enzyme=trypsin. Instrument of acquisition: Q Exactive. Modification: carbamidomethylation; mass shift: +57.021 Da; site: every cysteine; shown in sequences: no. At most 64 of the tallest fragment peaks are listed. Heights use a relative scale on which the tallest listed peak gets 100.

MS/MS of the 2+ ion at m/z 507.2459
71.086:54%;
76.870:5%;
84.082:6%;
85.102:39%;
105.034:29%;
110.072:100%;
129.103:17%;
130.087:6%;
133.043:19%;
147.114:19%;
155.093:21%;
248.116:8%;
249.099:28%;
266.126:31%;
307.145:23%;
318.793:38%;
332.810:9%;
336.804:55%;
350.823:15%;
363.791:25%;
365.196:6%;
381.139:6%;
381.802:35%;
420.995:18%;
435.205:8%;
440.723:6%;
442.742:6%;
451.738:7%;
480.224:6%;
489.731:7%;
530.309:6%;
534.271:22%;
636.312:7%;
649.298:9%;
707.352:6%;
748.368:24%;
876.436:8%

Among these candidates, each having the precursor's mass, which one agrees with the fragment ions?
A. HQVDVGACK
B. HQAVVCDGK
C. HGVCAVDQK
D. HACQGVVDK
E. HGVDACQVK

A, HQVDVGACK. Match counts for b and y ions: 12 for A, 4 for B, 2 for C, 3 for D and 4 for E.

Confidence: confident
Peaks accounted for: 84.08 imm(K-NH3) | 110.07 imm(H) | 129.10 y(1)-H2O | 130.09 y(1)-NH3 | 133.04 imm(C(cam)) | 147.11 y(1) | 248.12 b(2)-H2O | 249.10 b(2)-NH3 | 266.13 b(2) | 307.15 y(2) | 365.20 b(3) | 435.21 y(4) | 480.22 b(4) | 534.27 y(5) | 636.31 b(6) | 649.30 y(6) | 707.35 b(7) | 748.37 y(7) | 876.44 y(8)